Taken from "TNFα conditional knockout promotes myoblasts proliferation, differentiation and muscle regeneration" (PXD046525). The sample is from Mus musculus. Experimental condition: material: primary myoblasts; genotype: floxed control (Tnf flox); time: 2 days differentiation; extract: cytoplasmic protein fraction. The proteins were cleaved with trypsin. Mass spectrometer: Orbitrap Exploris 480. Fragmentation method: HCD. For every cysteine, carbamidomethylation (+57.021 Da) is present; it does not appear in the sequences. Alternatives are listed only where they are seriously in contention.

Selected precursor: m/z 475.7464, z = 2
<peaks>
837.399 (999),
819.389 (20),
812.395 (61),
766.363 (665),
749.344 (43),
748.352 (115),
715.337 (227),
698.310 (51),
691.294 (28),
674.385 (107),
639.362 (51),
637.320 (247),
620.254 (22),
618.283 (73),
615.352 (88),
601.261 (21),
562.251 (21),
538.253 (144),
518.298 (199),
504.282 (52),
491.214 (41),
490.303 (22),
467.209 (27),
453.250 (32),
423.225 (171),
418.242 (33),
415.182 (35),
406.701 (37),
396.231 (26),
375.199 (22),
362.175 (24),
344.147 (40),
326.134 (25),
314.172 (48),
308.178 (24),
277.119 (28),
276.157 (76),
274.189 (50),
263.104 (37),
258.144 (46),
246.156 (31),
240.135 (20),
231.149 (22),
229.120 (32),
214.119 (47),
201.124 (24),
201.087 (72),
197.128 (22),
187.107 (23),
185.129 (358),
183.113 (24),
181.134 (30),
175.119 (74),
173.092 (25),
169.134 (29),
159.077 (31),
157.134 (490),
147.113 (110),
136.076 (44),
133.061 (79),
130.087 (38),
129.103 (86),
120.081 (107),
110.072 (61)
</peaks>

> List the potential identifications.
IAEVDFEK (prob. 99%)

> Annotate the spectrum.
* 837.399 = y7
* 766.363 = y6
* 157.134 = a2
* 185.129 = b2
* 637.320 = y5
* 423.225 = y3
* 538.253 = y4
* 748.352 = y6-H2O
* 147.113 = y1
* 120.081 = imm F
* 129.103 = y1-H2O
* 276.157 = y2
* 201.087 = internal AE
* 314.172 = b3
* 258.144 = y2-H2O
* 749.344 = y6-NH3
* 491.214 = internal EVDF
* 344.147 = internal EVD
* 130.087 = y1-NH3
* 263.104 = internal DF
* 415.182 = internal AEVD
* 229.120 = internal EV
* 277.119 = internal FE
* 326.134 = internal EVD-H2O
* 173.092 = internal AE-CO
* 201.124 = internal EV-CO
* 819.389 = y7-H2O
Likely interfering peptide: KIEFPPPNEEAR, charge 3, m/z 476.25; its peaks: y1 175.119, y2 246.156, y3 375.199, b4 518.298, b5 615.352, y5 618.283, y6 715.337, y7 812.395